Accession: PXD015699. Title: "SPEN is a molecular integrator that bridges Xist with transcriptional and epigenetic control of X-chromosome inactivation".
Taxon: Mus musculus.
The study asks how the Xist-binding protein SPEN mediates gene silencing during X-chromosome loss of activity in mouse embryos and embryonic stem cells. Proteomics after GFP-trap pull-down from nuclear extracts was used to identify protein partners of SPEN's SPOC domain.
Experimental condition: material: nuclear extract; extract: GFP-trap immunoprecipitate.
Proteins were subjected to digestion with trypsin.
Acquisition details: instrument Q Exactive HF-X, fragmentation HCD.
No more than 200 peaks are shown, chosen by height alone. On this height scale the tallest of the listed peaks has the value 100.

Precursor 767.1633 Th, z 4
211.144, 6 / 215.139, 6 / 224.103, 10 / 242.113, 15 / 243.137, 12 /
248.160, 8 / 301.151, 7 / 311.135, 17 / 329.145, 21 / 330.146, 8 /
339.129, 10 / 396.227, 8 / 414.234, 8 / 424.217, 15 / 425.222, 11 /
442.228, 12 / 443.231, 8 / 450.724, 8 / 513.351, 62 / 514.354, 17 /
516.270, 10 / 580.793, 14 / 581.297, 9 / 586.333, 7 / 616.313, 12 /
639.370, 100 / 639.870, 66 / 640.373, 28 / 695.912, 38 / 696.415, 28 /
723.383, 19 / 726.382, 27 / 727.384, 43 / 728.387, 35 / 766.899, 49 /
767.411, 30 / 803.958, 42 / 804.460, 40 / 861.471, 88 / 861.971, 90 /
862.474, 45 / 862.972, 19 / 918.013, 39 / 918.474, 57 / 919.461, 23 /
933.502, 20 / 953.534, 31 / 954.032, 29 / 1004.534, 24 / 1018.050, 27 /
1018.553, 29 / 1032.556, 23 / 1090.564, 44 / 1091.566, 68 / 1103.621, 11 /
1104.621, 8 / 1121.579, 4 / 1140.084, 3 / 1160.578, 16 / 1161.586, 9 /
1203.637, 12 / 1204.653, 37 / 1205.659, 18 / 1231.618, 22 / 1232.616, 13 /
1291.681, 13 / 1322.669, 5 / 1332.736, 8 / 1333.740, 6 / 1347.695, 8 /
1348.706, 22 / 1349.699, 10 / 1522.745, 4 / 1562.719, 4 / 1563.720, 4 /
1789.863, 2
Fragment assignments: 211.144 -> internal LP | 215.139 -> internal TL | 301.151 -> b3 | 450.724 -> b10-H2O++ | 513.351 -> y4 | 514.354 -> y4 isotope | 516.270 -> b11++ | 580.793 -> b12++ | 581.297 -> b12++ isotope | 616.313 -> b13++ | 639.370 -> y11++ | 639.870 -> y11++ isotope | 640.373 -> y11++ 2nd isotope | 695.912 -> y12++ | 696.415 -> y12++ isotope | 803.958 -> y14++ | 804.460 -> y14++ isotope | 861.471 -> y15++ | 861.971 -> y15++ isotope | 862.474 -> y15++ 2nd isotope | 862.972 -> y15++ 3rd isotope | 918.013 -> y16++ | 953.534 -> y17++ | 954.032 -> y17++ isotope | 1018.050 -> y18++ | 1018.553 -> y18++ isotope | 1160.578 -> b12 | 1161.586 -> b12 isotope | 1231.618 -> b13 | 1232.616 -> b13 isotope
Interpretation: KDGSASGTTLLEALDCILPPTRPTDKPLR
Conf.: 0.90
Chemical formula: C132H225N37O44S
Calculated mass: 3064.6227 Da
Mass error: +0.5 ppm
Backbone bonds with an ion: 9 of 28
From protein: Elongation factor 1-alpha 1 (Eef1a1, P10126)
Order taken from the database: K1-G3, S4-L11, C16-I17, P19-D25, K26-R29
Apparently also in the isolation window: SPGSISYLPSFFTK, 2+, precursor 765.90. Ions: 242.113 -> b3 | 248.160 -> y2 | 329.145 -> b4 | 442.228 -> b5 | 726.382 -> y6